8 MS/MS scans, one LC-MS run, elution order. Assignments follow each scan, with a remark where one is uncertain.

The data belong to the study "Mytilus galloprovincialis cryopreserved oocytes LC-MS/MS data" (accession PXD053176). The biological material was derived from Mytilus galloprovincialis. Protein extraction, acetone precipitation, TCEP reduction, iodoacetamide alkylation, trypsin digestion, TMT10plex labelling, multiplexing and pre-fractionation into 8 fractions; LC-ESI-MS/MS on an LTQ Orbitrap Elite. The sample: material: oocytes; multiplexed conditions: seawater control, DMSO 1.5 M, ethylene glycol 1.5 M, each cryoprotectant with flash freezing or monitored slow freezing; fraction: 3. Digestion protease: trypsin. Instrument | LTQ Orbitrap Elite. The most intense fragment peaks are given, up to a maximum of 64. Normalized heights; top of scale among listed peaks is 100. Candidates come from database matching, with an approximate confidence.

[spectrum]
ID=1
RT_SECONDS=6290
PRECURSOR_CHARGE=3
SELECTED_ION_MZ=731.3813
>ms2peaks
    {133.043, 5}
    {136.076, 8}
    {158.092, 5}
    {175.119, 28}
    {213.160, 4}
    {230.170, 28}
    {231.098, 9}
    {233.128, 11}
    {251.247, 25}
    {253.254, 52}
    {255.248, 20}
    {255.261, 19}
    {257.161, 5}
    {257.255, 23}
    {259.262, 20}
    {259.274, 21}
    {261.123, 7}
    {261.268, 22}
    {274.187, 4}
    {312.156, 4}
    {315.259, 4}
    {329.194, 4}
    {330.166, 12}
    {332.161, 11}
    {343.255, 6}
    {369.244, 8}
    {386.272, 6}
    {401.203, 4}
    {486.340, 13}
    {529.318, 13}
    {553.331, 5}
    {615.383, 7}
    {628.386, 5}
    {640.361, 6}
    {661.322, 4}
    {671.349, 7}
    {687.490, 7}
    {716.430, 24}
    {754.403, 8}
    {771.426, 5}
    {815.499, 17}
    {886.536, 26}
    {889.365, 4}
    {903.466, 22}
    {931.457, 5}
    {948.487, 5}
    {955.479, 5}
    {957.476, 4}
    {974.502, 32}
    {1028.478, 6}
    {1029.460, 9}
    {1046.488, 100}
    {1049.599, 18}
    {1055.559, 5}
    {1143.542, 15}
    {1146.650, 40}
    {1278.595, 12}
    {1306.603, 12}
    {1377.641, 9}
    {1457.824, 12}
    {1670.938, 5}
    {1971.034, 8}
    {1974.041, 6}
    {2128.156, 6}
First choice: [TMT6plex]-RPSSNC[Carbamidomethyl]DPYAVTEVIVR
Conf.: firm
Close rivals: n/a
Mods: a TMT 6/10/11-plex tag on the N-terminus and carbamidomethylation on C6
Molecular formula: C91[13C]4H155N26[15N]O30S
Peak labels:
imm(C(cam))	133.04
imm(Y)	136.08
y1-NH3+	158.09
y1+	175.12
int VI	213.16
tag ion	230.17
int TE	231.10
int PY-CO	233.13
y2-NH3+	257.16
int PY	261.12
y2+	274.19
int VTE-H2O	312.16
b4++	329.19
int VTE	330.17
int PYA	332.16
b1+	386.27
int AVTE	401.20
y4+	486.34
b3-NH3+	553.33
y5+	615.38
b4-NH3+	640.36
int PYAVTE	661.32
y6+	716.43
b5-NH3+	754.40
b5+	771.43
y7+	815.50
y8+	886.54
a6+	903.47
b6+	931.46
b7-H2O+	1028.48
b7-NH3+	1029.46
b7+	1046.49
y9+	1049.60
b8+	1143.54
y10+	1146.65
b9+	1306.60
b10+	1377.64

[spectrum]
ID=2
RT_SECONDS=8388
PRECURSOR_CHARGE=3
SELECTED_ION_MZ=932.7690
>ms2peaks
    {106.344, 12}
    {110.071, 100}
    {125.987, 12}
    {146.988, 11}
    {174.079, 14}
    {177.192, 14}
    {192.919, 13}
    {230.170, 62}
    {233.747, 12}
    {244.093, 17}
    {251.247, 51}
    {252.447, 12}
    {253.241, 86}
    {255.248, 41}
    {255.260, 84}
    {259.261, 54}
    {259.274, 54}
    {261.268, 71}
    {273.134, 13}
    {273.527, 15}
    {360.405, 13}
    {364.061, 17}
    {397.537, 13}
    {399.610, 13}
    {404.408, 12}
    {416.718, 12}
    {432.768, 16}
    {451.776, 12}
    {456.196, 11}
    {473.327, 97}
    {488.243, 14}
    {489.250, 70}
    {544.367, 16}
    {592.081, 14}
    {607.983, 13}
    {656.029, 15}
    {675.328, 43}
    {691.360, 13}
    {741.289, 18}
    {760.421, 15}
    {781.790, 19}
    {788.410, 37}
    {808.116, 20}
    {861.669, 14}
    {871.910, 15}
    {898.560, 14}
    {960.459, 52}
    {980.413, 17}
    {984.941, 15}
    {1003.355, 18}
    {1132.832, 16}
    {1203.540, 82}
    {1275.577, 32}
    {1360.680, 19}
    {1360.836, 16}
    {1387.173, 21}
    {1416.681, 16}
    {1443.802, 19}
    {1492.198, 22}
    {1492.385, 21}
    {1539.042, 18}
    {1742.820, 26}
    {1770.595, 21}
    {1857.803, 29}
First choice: [TMT6plex]-GSDWLGDQDAIHYM[Oxidation]C[Carbamidomethyl]EEAPK[TMT6plex]
Conf.: good
Close rivals: n/a
Mods: a TMT 6/10/11-plex tag on the N-terminus, oxidation on M14, carbamidomethylation on C15 and a TMT 6/10/11-plex tag on K20
Molecular formula: C115[13C]8H184N28[15N]2O40S2
Peak labels:
imm(H)	110.07
tag ion	230.17
y2+	473.33
b3+	489.25
y3+	544.37
b4+	675.33
a5+	760.42
b5+	788.41
b7+	960.46
b9+	1203.54

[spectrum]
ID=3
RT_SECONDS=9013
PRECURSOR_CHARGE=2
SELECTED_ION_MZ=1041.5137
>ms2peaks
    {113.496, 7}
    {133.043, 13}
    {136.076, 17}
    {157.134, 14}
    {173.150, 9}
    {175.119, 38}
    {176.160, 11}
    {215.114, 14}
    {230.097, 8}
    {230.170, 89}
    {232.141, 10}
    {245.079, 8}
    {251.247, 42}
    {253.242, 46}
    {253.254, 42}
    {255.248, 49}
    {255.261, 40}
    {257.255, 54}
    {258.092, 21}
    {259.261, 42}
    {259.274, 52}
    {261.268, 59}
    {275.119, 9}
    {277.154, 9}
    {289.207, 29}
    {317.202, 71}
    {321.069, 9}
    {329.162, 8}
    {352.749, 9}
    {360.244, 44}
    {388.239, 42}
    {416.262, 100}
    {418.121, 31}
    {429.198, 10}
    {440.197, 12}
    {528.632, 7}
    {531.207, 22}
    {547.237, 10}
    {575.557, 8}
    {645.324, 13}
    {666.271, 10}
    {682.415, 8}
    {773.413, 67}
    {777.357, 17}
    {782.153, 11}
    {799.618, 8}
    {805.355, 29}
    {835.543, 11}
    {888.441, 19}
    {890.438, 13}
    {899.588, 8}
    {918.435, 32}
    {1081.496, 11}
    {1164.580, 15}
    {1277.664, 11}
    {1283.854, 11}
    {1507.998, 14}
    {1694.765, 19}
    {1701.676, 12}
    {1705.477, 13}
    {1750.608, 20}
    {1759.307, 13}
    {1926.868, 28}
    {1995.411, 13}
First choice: [TMT6plex]-SAPC[Carbamidomethyl]C[Carbamidomethyl]IYIDEIDAIGR
Conf.: firm
Close rivals: n/a
Mods: a TMT 6/10/11-plex tag on the N-terminus, carbamidomethylation on C4 and carbamidomethylation on C5
Molecular formula: C86[13C]4H145N22[15N]O29S2
Peak labels:
imm(C(cam))	133.04
imm(Y)	136.08
y1+	175.12
y2-NH3+	215.11
tag ion	230.17
y2+	232.14
a1+	289.21
b1+	317.20
a2+	360.24
b2+	388.24
y4+	416.26
int PC[Carbamidomethyl]C[Carbamidomethyl]	418.12
int EIDA	429.20
int PC[Carbamidomethyl]C[Carbamidomethyl]I	531.21
b4+	645.32
y7+	773.41
a5+	777.36
b5+	805.36
y8+	888.44
a6+	890.44
b6+	918.44
b7+	1081.50
y10+	1164.58
y11+	1277.66

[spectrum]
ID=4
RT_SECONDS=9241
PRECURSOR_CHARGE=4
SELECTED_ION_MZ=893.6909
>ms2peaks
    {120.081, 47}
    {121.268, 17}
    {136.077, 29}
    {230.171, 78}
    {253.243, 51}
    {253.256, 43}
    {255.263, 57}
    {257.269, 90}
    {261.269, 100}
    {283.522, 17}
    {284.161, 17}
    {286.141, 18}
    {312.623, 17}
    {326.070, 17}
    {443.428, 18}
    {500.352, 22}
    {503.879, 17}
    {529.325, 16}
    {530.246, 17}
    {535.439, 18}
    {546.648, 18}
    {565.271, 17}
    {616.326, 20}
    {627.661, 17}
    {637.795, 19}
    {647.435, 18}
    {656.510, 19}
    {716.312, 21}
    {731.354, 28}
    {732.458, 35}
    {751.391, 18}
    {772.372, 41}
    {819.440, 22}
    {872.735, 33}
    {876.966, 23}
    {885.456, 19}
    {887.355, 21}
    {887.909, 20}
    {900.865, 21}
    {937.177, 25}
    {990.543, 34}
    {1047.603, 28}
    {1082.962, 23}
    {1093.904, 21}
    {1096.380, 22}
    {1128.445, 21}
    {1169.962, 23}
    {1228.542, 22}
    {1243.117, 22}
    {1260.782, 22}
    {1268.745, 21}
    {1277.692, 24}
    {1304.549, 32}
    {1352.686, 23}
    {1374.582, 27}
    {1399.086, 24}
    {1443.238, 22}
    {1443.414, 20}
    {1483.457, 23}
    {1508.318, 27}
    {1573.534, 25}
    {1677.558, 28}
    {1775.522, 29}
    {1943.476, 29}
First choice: [TMT6plex]-RDDDEEANEQFQDLGAAYEVLSDAEK[TMT6plex]R
Conf.: tentative
Close rivals: n/a
Peak labels:
imm(F)	120.08
imm(Y)	136.08
tag ion	230.17
b3+	616.33
b10++	716.31
b4+	731.35
y4+	732.46
y13++	819.44
y7+	1047.60

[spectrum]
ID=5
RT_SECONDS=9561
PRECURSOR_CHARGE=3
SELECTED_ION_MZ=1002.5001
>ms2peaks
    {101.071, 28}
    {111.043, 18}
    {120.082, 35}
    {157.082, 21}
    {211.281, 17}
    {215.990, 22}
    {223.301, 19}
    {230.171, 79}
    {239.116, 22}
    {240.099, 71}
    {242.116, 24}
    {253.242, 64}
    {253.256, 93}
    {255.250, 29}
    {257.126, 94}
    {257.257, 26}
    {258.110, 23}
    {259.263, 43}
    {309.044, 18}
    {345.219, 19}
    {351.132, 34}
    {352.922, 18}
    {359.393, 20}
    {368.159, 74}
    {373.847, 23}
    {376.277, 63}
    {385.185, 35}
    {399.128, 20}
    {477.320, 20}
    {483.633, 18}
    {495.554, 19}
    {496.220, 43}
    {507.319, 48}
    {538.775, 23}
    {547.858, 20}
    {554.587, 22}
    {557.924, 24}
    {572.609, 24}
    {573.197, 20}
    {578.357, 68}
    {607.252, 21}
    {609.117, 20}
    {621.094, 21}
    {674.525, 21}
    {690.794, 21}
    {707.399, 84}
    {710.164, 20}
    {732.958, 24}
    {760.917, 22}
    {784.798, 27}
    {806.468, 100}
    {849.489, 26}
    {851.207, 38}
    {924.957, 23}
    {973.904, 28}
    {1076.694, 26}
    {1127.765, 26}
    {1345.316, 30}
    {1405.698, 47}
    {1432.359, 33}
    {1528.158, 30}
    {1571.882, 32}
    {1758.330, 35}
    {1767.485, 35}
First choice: [Acetyl]-AQQQQQQQQETSLGEASSSLVEAMK[TMT6plex]
Conf.: good
Close rivals: n/a
Mods: acetylation on the N-terminus and a TMT 6/10/11-plex tag on K25
Molecular formula: C120[13C]4H206N35[15N]O48S
Peak labels:
imm(Q)	101.07
tag ion	230.17
b2+	242.12
y1+	376.28
y2+	507.32
y3+	578.36
y4+	707.40
y5+	806.47

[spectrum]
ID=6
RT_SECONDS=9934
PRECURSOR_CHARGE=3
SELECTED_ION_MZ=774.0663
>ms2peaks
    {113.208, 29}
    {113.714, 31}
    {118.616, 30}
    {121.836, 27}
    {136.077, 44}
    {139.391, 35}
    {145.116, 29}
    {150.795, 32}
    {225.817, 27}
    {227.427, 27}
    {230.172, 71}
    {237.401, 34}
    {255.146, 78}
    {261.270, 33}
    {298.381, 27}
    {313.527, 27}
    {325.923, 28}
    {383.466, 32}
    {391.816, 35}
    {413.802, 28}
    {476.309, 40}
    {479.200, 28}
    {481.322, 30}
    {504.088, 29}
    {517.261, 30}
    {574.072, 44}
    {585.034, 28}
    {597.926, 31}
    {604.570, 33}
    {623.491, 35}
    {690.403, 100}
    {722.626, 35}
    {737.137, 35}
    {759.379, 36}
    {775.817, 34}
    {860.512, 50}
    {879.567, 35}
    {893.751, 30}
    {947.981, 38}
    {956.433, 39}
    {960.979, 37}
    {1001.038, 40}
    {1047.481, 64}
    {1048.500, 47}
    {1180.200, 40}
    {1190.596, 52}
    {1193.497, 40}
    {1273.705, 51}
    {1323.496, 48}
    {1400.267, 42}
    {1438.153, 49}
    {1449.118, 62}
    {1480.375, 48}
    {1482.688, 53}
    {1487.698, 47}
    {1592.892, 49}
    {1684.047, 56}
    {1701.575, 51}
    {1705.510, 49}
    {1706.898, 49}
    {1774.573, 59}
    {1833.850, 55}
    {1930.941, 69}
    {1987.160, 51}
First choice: [TMT6plex]-FVVDLGDQVAPTDIEEGMR
Conf.: tentative
Close rivals: n/a
Peak labels:
tag ion	230.17
b2+	476.31
b4+	690.40
b6+	860.51
y9+	1047.48
b10+	1273.71

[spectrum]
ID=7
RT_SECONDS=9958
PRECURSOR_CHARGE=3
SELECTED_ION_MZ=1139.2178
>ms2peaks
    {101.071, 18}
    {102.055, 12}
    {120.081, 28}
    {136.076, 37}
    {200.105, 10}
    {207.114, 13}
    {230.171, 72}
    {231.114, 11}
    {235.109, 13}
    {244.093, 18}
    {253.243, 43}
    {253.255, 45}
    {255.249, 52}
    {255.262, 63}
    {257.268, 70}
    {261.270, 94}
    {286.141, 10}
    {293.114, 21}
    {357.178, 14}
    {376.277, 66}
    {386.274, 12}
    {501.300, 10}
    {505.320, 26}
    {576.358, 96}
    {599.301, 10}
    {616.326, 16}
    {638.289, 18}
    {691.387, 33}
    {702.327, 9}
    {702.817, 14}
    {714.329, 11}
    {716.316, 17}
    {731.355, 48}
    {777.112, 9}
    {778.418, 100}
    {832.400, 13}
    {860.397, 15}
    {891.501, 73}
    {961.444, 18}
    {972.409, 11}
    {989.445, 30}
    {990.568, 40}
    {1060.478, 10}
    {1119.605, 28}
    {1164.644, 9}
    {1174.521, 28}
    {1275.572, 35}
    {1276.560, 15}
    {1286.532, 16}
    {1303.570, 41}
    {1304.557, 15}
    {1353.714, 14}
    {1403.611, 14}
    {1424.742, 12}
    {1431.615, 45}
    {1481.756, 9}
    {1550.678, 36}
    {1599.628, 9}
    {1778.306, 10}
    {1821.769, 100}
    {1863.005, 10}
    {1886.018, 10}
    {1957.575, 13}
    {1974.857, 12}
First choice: [TMT6plex]-RDDDEEANEQFQDLGAAYEVLSDAEK[TMT6plex]
Conf.: good
Close rivals: n/a
Mods: a TMT 6/10/11-plex tag on the N-terminus and a TMT 6/10/11-plex tag on K26
Molecular formula: C139[13C]8H225N35[15N]2O56
Peak labels:
imm(Q)	101.07
imm(E)	102.06
imm(F)	120.08
imm(Y)	136.08
int GAA	200.11
int AY-CO	207.11
tag ion	230.17
int AY	235.11
int NE	244.09
int DLG	286.14
int YE	293.11
b4-H2O++	357.18
y1+	376.28
b1+	386.27
b2+	501.30
y2+	505.32
y3+	576.36
b3-NH3+	599.30
b3+	616.33
y4+	691.39
b4-NH3+	714.33
b10++	716.32
b4+	731.36
y5+	778.42
a5+	832.40
b5+	860.40
y6+	891.50
a6+	961.44
b6-NH3+	972.41
b6+	989.45
y7+	990.57
b7+	1060.48
y8+	1119.61
b8+	1174.52
a9+	1275.57
b9-NH3+	1286.53
b9+	1303.57
y10+	1353.71
y11+	1424.74
b10+	1431.62
b13+	1821.77
b15-NH3+	1974.86

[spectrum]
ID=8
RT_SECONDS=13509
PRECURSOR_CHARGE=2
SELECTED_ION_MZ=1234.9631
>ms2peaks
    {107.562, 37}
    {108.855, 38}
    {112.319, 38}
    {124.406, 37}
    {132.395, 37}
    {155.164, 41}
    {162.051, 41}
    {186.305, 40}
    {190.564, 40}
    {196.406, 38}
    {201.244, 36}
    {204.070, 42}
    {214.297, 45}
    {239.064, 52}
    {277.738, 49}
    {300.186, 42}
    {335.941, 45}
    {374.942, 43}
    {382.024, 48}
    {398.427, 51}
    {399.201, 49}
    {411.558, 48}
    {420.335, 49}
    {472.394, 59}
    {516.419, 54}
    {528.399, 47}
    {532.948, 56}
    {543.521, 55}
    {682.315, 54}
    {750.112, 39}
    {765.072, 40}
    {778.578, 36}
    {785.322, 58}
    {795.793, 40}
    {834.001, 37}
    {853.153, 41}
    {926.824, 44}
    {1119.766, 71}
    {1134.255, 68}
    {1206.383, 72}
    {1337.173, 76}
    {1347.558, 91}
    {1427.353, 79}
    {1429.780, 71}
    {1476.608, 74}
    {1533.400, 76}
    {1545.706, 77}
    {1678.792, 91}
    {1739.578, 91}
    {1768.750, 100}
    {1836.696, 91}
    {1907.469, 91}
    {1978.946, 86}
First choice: [TMT6plex]-RNDDDDDDADDDDDDDDIR
Conf.: tentative
Close rivals: n/a
Peak labels:
y15+	1739.58